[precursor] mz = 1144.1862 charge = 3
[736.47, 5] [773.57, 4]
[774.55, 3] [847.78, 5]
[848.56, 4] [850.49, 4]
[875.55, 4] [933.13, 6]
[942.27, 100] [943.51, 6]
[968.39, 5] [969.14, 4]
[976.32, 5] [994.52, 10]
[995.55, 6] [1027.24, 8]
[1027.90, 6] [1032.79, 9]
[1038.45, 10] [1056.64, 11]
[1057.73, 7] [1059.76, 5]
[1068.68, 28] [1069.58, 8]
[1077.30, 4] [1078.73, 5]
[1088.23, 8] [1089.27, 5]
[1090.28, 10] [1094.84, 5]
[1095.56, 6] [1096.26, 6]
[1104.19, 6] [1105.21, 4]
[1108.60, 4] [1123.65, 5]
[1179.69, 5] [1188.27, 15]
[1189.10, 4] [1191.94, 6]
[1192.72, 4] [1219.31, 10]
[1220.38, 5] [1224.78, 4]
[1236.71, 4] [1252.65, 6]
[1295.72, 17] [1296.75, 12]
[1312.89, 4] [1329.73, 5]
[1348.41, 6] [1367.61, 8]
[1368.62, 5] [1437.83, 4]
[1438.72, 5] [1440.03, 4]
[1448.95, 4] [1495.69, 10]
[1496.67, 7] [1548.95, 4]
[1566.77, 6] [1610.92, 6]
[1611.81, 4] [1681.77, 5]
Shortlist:
* LPPAAHWPWPAAPSAGAADAGADEEGSNGGSSLC[Carbamidomethyl]R [0.99]
Modified residues: carbamidomethylation on C34
Calculated monoisotopic mass: 3429.5433 Da
Error: -1.9 ppm
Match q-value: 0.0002
Taxon: Chlamydomonas reinhardtii
Neutral mass: 3429.537 Da
Residues the ladder does not order: L1-P2, P3-W7, P8-W9, P10-A11, P13-A18, G26-S27, G29-L33, C34-R35
Ion assignments:
736.47: y7
850.49: y8
994.52: y10
1123.65: y11
1252.65: y12
1367.61: y13
1438.72: y14
1495.69: y15
1566.77: y16
1681.77: y17
1068.68: y23^2+
1104.19: y24^2+
1188.27: y26^2+
1329.73: y28^2+
1610.92: y33^2+
773.57: b7
1056.64: b9
1224.78: b11
1295.72: b12
875.55: b18^2+
933.13: b19^2+
1032.79: b22^2+
1090.28: b23^2+
1219.31: b25^2+
1548.95: b33^2+
995.55: y10 13C
1057.73: b9 13C
1296.75: b12 13C
1368.62: y13 13C
1496.67: y15 13C

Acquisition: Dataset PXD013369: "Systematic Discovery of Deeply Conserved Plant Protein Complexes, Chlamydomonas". The biological source of the sample is Chlamydomonas reinhardtii. Experimental condition: run type: fraction series; strain: UTEX 2337 (cell wall-less); material: whole cells; extract: nuclear extract (CelLytic PN kit); method: size exclusion fractionation (BioSep-SEC-s4000), Orbitrap Fusion; fraction: 27. The peptides result from digestion with trypsin. Fragment tolerance: 0.5 m/z.